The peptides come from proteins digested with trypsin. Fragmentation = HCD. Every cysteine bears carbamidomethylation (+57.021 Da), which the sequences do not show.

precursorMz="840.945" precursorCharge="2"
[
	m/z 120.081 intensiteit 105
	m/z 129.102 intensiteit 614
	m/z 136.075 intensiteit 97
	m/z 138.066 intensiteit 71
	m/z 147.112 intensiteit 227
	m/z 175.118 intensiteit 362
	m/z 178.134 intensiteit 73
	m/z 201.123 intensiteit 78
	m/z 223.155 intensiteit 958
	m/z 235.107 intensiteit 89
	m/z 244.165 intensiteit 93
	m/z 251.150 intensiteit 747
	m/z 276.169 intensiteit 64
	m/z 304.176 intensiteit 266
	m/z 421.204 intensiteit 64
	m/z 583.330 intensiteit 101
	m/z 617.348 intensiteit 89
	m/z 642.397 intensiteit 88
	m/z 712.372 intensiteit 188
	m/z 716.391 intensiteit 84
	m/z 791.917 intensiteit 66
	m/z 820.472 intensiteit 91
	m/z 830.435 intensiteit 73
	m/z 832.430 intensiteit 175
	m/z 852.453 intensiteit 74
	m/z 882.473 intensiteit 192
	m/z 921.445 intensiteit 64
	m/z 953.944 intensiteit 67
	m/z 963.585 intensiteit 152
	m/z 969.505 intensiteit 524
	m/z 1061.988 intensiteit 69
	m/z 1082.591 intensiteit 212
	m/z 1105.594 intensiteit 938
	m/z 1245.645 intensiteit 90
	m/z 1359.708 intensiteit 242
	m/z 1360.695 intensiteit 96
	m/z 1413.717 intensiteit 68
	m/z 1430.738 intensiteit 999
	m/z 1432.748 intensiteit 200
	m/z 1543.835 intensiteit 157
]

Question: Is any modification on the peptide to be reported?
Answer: Yes. The peptide carries the following: deamidation on Q10.

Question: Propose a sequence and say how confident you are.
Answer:
* HIANYISGIQ(deam)TIGHR: almost certain

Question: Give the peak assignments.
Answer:
| m/z | ion |
|---|---|
| 136.075 | imm(Y) |
| 175.118 | y1 |
| 201.123 | IS internal |
| 223.155 | a2 |
| 251.150 | b2 |
| 304.176 | b3-H2O |
| 421.204 | YISG internal |
| 583.330 | y5 |
| 712.372 | b6 |
| 832.430 | precursor-NH3++ |
| 882.473 | y8 |
| 969.505 | b9 |
| 1082.591 | y10 |
| 1245.645 | y11 |
| 1359.708 | y12 |
| 1413.717 | y13-NH3 |
| 1430.738 | y13 |
| 1543.835 | y14 |

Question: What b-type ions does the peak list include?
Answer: b2, b6 and b9.

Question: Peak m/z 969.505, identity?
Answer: m/z 969.505: b9, the first 9 residues (HIANYISGI), charge 1+.